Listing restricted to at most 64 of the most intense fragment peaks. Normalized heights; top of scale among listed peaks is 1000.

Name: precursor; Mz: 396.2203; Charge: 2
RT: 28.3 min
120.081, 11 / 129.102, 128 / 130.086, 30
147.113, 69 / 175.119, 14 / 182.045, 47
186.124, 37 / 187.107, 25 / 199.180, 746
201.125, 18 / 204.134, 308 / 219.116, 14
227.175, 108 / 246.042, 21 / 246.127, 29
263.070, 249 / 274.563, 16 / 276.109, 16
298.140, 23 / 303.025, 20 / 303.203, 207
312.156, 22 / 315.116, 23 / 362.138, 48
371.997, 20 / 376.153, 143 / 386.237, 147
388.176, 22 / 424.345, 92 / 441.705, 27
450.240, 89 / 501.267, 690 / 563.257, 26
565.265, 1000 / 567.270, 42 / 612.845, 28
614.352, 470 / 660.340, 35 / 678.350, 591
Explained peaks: y_1 +K 147.113, y_2 +G 204.134, y_3 +V 303.203, y_4 +M[+15.9949] 450.240, y_5 +D 565.265, y_6 +L 678.350, b_2 +LL 227.175, y_1-H2O 129.102, y_1-NH3 130.086, y_2-H2O 186.124, y_2-NH3 187.107, y_4-CH4SO 386.237, y_5-CH4SO 501.267, y_6-CH4SO 614.352, y_6-H2O 660.340, a_2 199.180, DM[+15.9949] internal 263.070, DM[+15.9949]V internal 362.138, LDM[+15.9949] internal 376.153
Possible peptides:
#1 LLDM[+15.9949]VGK (near certain)
Mods: oxidation on M4
Theoretical neutral mass: 790.4259 Da
Matched intensity: 91%
Bond coverage: 6 of 6
Order not shown by the fragments: none

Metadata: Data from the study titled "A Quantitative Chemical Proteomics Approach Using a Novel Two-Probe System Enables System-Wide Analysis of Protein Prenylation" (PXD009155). Species listed for the study: Homo sapiens and Mus musculus. Proteolytic enzyme: trypsin. Instrument for these spectra: Q Exactive.